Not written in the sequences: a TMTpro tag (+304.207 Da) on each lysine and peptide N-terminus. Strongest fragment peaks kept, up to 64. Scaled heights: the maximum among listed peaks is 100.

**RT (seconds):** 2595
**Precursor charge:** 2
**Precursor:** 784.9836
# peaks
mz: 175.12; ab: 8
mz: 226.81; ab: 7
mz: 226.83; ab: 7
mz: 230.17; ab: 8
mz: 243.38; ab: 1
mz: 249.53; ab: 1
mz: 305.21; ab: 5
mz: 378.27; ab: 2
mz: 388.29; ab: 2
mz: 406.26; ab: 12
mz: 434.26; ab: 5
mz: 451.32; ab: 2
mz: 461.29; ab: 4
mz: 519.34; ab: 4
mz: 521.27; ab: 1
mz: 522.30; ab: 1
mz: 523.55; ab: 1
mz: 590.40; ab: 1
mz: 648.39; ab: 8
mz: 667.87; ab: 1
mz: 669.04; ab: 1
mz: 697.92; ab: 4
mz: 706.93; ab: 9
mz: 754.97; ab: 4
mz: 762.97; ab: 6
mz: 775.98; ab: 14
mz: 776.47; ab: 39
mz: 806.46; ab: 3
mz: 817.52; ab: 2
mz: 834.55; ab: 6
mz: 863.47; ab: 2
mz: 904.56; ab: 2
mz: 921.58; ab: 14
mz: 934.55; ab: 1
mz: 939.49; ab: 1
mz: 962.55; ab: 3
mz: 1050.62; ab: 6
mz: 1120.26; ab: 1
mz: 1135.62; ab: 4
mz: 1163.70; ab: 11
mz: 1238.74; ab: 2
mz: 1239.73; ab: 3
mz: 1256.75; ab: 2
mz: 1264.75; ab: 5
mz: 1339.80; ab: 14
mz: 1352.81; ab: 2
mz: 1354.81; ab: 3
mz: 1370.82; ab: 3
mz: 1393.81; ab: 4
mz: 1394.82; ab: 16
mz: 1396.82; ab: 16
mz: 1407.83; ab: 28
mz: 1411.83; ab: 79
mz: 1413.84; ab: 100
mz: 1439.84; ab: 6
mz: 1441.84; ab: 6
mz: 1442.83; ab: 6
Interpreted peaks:
* 175.12 = y1
* 834.55 = y5
* 921.58 = y6
* 461.29 = y6^2
* 1050.62 = y7
* 1163.70 = y8
* 406.26 = b1
* 519.34 = b2
* 648.39 = b3
* 806.46 = b5
* 863.47 = b6
* 962.55 = b7
* 697.92 = b8^2
* 590.40 = y2-17
* 817.52 = y5-17
* 904.56 = y6-17
* 378.27 = a1
* 934.55 = a7
* 775.98 = precursor-18^2
* 776.47 = precursor-17^2
* 305.21 = intact tag
Best candidate: TLESAGVKR - 0.99
Formula: C56[13C]14H123N15[15N]4O20
Calculated monoisotopic mass: 1567.9543 Da
Bonds covered: 8 of 8
Measured neutral mass: 1567.953 Da
Order taken from the database: none

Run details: Peptides were generated by digestion with trypsin. Run on Orbitrap Fusion Lumos.